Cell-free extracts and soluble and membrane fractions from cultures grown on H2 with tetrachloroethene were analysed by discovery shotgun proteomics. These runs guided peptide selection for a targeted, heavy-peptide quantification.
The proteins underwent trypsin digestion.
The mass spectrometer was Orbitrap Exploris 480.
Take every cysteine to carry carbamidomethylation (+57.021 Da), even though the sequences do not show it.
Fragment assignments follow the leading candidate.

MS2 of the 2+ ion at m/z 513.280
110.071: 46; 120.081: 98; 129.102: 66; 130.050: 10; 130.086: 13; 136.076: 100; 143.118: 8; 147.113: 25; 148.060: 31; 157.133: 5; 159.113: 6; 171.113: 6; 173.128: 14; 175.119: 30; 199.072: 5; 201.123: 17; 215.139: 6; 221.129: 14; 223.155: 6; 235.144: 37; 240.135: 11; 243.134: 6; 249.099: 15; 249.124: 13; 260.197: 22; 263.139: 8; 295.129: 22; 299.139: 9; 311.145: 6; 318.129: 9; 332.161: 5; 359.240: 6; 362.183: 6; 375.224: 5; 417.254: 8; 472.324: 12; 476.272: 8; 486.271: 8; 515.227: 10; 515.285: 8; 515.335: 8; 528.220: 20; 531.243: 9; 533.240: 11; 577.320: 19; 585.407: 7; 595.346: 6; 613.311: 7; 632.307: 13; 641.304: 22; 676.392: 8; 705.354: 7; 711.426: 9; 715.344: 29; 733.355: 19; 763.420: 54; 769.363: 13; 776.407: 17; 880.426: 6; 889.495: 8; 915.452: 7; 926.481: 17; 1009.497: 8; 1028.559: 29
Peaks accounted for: 147.11 y1 +K, 260.20 y2 +L, 375.22 y3 +D, 476.27 y4 +T, 577.32 y5 +T, 676.39 y6 +V, 763.42 y7 +S, 926.48 y8 +Y, 263.14 b2 +VY, 129.10 y1-H2O, 130.09 y1-NH3, 332.16 b3-H2O, 235.14 a2, 318.13 internal TTD, 136.08 imm. Y
Suggested sequence: VYSVTTDLK
ID confidence: 99%
Other candidates: nothing close
Modifications: none; Formula: C46H76N10O16; Calculated monoisotopic mass: 1024.5441 Da; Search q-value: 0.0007; Observed mass: 1024.545 Da; Residues whose order the peaks leave open: none